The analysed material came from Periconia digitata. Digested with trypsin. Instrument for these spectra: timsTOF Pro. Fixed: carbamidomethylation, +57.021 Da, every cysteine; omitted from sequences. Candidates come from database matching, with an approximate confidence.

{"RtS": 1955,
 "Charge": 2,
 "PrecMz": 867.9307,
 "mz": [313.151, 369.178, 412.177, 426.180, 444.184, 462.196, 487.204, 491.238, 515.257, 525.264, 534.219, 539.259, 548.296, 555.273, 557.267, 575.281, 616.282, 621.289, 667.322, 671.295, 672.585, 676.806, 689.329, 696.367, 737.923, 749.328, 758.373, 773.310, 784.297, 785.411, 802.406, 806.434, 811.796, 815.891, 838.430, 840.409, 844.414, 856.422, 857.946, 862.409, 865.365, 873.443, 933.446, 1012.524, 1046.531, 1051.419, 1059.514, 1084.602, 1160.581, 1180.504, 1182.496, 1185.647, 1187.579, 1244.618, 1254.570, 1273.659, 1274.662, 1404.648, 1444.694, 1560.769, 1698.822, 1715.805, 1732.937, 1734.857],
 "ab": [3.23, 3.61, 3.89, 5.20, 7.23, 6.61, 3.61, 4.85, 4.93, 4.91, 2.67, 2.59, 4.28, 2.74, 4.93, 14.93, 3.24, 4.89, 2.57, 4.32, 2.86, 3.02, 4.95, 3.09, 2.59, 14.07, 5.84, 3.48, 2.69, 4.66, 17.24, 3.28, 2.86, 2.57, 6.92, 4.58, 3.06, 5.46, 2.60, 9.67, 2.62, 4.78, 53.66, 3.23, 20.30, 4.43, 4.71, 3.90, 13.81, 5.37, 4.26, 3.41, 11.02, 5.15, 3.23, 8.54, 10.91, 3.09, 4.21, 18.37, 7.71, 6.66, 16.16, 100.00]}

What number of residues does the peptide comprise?
It has 17 residues.

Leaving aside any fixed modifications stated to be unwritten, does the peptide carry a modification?
No, none to report.

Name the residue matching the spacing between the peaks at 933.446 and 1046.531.
It works out to 113.085, which fits leucine or isoleucine (L/I) (residue mass 113.084).

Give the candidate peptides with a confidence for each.
- SSVGMINIAIEESAADK	0.99

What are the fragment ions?
933.446 (y9), 1046.531 (y10), 1560.769 (y15), 802.406 (b8), 575.281 (b6), 749.328 (y7), 1160.581 (y11), 1274.662 (y12 isotope), 862.409 (y8), 1273.659 (y12), 444.184 (b5-H2O), 462.196 (b5), 856.422 (b9-NH3), 1244.618 (b12), 689.329 (b7), 515.257 (y10-NH3^2+), 557.267 (b6-H2O), 491.238 (y5), 873.443 (b9), 1444.694 (y14-NH3), 313.151 (b4-H2O), 844.414 (y8-H2O), 815.891 (y16-NH3^2+)

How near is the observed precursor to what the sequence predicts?
Theoretical m/z 867.9326; mass error -2.1 ppm.

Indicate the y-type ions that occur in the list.
y5, y7, y8, y9, y10, y11, y12 and y15.

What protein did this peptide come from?
Gem-associated protein 5 TPR domain-containing protein (PDIGIT_LOCUS742, A0A9W4U3J6), residues 1526 to 1542.

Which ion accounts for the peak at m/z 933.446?
For m/z 933.446, the assignment is y9: the last 9 residues (AIEESAADK), charge 1+.